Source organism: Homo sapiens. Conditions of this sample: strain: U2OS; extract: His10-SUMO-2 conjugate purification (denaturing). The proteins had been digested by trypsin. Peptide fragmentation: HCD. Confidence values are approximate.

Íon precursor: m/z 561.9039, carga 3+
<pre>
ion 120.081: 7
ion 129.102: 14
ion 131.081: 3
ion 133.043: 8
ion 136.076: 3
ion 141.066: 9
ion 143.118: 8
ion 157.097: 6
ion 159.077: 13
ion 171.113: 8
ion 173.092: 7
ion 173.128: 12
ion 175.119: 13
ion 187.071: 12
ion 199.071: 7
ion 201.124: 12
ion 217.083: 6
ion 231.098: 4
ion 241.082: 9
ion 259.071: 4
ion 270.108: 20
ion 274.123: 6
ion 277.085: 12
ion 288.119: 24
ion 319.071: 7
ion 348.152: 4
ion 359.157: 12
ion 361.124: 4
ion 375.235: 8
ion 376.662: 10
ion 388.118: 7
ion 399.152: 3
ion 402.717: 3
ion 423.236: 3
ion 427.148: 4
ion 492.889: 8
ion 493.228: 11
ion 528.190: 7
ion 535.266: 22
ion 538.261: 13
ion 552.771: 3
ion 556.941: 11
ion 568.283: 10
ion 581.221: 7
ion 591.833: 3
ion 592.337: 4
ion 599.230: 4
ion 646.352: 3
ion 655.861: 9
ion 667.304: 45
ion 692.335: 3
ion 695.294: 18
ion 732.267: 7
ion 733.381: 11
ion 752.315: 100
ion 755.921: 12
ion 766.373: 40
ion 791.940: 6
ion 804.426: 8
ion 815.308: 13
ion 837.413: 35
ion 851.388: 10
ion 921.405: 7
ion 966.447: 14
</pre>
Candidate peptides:
1) EEGETADTVGC[Carbamidomethyl]C[Carbamidomethyl]SLR - 0.99
Backbone bonds with an ion: 7 of 14; Protein: DNA topoisomerase 1 (TOP1, P11387); Location: 494-508; Neutral mass: 1682.690 Da; Order not shown by the fragments: E1-D7, S13-L14
Peak labels: y1 (175.119) | y3 (375.235) | y4 (535.266) | y5 (695.294) | y5²⁺ (348.152) | y6 (752.315) | y6²⁺ (376.662) | y7 (851.388) | b7 (732.267) | b2-H2O (241.082) | b4-H2O (427.148) | b5-H2O (528.190) | b6-H2O (599.230) | b8-H2O (815.308) | a2 (231.098) | a3 (288.119) | int(GETA) (359.157) | imm. C(cam) (133.043)